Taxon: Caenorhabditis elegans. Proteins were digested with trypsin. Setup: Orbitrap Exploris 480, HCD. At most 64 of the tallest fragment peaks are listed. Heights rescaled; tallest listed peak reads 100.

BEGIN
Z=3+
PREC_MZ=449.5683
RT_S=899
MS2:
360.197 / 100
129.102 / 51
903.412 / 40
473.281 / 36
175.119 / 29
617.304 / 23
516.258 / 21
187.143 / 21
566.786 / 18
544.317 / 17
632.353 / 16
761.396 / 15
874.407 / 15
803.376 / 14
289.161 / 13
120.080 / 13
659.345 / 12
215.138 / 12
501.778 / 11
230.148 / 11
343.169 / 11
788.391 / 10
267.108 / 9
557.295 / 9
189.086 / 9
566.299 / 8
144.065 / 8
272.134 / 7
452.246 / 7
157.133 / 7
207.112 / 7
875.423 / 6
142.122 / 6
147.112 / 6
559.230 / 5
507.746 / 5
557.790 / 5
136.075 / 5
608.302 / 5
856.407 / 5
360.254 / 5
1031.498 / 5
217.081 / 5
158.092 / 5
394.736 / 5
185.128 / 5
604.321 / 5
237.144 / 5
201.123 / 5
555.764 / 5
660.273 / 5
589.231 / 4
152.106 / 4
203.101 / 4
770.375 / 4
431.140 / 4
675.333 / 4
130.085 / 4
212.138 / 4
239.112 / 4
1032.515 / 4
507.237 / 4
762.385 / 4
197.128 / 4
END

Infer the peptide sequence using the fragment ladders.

The neutral mass is 1345.683 Da for the 3+ precursor at m/z 449.5683.

y series read C-terminus first; origin at water plus a proton (19.018):
y1 175.119: +156.101 = R
y2 289.161: +114.042 = N
y3 360.197: +71.036 = A
y4 473.281: +113.084 = L/I
y5 544.317: +71.036 = A
y6 659.345: +115.028 = D
y7 788.391: +129.046 = E
y8 903.412: +115.021 = D
y9 1031.498: +128.086 = K
Difference between MH+ and the last y ion: 315.19 = an unresolved gap

The b ions, taken from the N-terminus, build up from a proton (1.007):
b2 215.138: +214.131 = a gap (could be L/I + T, in either order)
b? 803.376: +588.238 = an unresolved gap
b? 874.407: +71.031 = A

The complement of y 1031.498 lies 101.06 from b 215.138: T

So far the sequence reads <gap 214.131>TKDEDALANR, with masses in place of the unread parts. L is written for L/I.

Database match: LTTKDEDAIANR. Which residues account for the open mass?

214.131: LT, 214.132 by calculation
Peptide mass: 1345.684 Da (calculated).

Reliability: confident
Fragment matches: {"int AI-CO": 157.133, "y1-NH3+": 158.092, "y1+": 175.119, "int AI": 185.128, "a2+": 187.143, "b2-H2O+": 197.128, "int TT": 203.101, "int TK-H2O": 212.138, "b2+": 215.138, "int TK": 230.148, "y4++": 237.144, "y2-NH3+": 272.134, "y2+": 289.161, "y3-NH3+": 343.169, "y3+": 360.197, "int DEDA": 431.140, "y4+": 473.281, "y9-NH3++": 507.746, "y9++": 516.258, "y5+": 544.317, "y10++": 566.786, "y11-H2O++": 608.302, "y11++": 617.304, "y6+": 659.345, "y7-H2O+": 770.375, "y7+": 788.391, "b7+": 803.376, "b8-H2O+": 856.407, "b8+": 874.407, "y8+": 903.412, "y9+": 1031.498}